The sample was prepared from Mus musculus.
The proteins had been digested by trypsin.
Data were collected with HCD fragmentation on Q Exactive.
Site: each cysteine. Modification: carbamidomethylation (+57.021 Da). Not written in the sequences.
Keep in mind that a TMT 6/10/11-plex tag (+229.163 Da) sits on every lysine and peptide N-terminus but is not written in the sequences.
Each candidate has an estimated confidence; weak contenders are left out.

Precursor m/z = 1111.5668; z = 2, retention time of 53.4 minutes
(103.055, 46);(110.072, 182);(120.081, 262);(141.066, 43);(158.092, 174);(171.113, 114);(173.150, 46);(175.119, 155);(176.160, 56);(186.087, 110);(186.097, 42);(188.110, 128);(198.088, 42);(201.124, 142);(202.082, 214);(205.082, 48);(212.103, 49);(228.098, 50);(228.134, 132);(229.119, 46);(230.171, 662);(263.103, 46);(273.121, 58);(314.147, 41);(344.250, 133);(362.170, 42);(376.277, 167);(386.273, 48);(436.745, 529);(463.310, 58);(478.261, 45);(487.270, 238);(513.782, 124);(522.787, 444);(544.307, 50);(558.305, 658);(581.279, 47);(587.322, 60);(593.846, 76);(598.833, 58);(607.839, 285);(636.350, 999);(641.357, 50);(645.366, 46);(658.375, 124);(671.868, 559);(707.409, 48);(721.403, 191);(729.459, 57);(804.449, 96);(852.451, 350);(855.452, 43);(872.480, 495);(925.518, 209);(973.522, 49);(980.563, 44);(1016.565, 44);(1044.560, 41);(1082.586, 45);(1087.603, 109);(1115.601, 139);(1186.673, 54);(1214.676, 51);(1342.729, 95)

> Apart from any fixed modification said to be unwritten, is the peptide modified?
No reportable modification.

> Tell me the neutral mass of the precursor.
Neutral mass: 2221.119 Da; formula: (m/z − 1.00728) × 2.

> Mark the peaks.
{"immonium F": 120.081, "int. NA-CO": 158.092, "int. AV": 171.113, "int. NA": 186.087, "int. IS": 201.124, "int. SN": 202.082, "y2": 205.082, "int. AVG": 228.134, "int. DI": 229.119, "cleaved tag": 230.171, "int. FD": 263.103, "int. SNA": 273.121, "int. VFD": 362.170, "b1": 386.273, "b10 2+": 558.305, "b11-H2O 2+": 598.833, "b11 2+": 607.839, "b12 2+": 636.350, "b5-NH3": 641.357, "b13 2+": 671.868, "b14 2+": 721.403, "b16 2+": 852.451, "b7-NH3": 855.452, "b7": 872.480, "b8": 973.522, "a9": 1016.565, "b9": 1044.560, "a10": 1087.603, "b10": 1115.601, "a11": 1186.673, "b11": 1214.676, "b13": 1342.729}

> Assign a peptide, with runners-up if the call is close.
RGTGGVDTAAVGAVFDISNAD (almost certain)

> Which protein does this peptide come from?
Creatine kinase M-type (Ckm, P07310), residues 320 to 340.

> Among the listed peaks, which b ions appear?
b1, b7, b8, b9, b10, b11, b12, b13, b14 and b16.

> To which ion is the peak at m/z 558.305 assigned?
m/z 558.305 = b10 2+; the first 10 residues (RGTGGVDTAA), charge 2+.